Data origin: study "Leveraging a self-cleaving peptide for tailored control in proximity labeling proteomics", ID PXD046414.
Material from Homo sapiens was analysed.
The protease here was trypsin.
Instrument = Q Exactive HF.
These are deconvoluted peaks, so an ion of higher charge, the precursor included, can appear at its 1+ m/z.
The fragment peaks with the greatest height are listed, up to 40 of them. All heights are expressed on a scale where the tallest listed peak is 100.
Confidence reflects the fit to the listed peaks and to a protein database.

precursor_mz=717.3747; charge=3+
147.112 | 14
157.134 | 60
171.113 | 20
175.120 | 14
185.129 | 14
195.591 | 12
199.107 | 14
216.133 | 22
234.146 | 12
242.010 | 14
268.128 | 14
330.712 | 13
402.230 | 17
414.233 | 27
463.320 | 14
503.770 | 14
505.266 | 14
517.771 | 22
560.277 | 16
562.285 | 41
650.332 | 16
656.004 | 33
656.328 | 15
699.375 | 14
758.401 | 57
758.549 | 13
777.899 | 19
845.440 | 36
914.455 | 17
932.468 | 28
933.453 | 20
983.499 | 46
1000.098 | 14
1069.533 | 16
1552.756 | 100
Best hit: ALPTSKPEGSLHSSPVGPSSSK (prob. 90%)
PTMs: none | Chemical formula: C92H152N26O33 | Theoretical neutral mass: 2149.1015 Da | Matched intensity: 69% | Bonds covered: 10 of 21 | Residues whose order the peaks leave open: A1-L2, P3-K6, P7-L11, P15-V16, P18-S20
Peak assignments: 147.11 = y1 | 157.13 = a2 | 171.11 = int PT-CO | 185.13 = b2 | 199.11 = int PT | 216.13 = y2-H2O | 234.15 = y2 | 414.23 = int PTSK | 505.27 = y5 | 562.29 = y6 | 656.00 = y20^3+ | 758.40 = y8 | 845.44 = y9 | 914.46 = y10-H2O | 932.47 = y10 | 983.50 = y20^2+ | 1069.53 = y11 | 1552.76 = y16